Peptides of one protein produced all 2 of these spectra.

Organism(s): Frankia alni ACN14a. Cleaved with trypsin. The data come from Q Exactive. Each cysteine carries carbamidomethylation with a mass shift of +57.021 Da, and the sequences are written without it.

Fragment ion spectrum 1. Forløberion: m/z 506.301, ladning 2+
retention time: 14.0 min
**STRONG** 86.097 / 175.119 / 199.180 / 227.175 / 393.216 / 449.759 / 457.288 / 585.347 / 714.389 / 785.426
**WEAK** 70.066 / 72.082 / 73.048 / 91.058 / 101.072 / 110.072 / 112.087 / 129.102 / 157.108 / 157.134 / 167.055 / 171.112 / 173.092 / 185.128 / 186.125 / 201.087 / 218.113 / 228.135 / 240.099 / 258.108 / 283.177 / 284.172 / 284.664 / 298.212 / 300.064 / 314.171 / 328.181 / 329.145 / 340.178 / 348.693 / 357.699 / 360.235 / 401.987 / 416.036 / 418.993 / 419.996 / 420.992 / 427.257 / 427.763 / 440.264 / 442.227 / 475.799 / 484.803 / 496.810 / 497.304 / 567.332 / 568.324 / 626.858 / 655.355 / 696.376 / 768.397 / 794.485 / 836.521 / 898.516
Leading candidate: LLAEQPGKR (prob. 99%)
Ion assignments:
  785.426 y(7)
  199.180 a(2)
  86.097 imm. L/I
  457.288 y(4)
  227.175 b(2)
  175.119 y(1)
  714.389 y(6)
  393.216 y(7)^2
  585.347 y(5)
  449.759 y(8)^2
  201.087 internal-AE
  298.212 b(3)
  898.516 y(8)
  185.128 internal-LA
  284.664 y(5)-17^2
  101.072 imm. Q
  348.693 y(6)-18^2
  568.324 y(5)-17
  329.145 internal-AEQ
  440.264 y(4)-17
  768.397 y(7)-17
  173.092 internal-AE-28
  157.134 internal-LA-28
  258.108 internal-EQ
  70.066 imm. P
  283.177 internal-PGK
  427.257 b(4)
  314.171 internal-LAE
  360.235 y(3)
  442.227 internal-LAEQ
  357.699 y(6)^2
  112.087 imm. R-17
  696.376 y(6)-18
  240.099 internal-EQ-18
  186.125 internal-GK
  157.108 y(1)-18

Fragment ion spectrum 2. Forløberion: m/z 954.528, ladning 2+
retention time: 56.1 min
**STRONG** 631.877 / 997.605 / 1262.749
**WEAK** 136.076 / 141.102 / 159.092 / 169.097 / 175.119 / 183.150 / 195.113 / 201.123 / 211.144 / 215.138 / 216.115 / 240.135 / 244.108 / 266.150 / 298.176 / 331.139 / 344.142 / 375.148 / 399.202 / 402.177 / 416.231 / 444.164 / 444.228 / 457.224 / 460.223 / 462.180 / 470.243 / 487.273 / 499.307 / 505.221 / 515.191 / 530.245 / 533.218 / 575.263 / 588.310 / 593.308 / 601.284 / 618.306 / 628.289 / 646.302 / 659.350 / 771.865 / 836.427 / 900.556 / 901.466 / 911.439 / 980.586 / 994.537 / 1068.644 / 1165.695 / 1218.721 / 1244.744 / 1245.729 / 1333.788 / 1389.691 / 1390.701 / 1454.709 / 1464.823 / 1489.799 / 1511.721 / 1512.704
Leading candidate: LSGWMAPPAPPTTTVLLR (prob. 99%)
Ion assignments:
  1262.749 y(12)
  631.877 y(12)^2
  997.605 y(9)
  1165.695 y(11)
  499.307 y(9)^2
  1333.788 y(13)
  331.139 internal-SGW
  159.092 imm. W
  266.150 internal-APP
  646.302 b(6)
  175.119 y(1)
  416.231 a(4)
  1464.823 y(14)
  1245.729 y(12)-17
  1068.644 y(10)
  618.306 a(6)
  462.180 internal-SGWM
  244.108 internal-GW
  900.556 y(8)
  628.289 b(6)-18
  169.097 internal-AP
  375.148 internal-GWM
  195.113 internal-PP
  444.228 b(4)
  141.102 internal-AP-28
  1244.744 y(12)-18
  575.263 b(5)
  911.439 b(9)
  240.135 b(3)-18
  216.115 internal-GW-28
  201.123 b(2)
  980.586 y(9)-17

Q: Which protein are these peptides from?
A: Bifunctional protein (Ribonuclease H/phosphoglycerate mutase) (FRAAL2221, Q0RNL6).

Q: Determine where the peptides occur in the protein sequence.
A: LSGWMAPPAPPTTTVLLR (181-198), LLAEQPGKR (321-329).

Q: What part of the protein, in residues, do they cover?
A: 27 of 394 residues, which is 7%.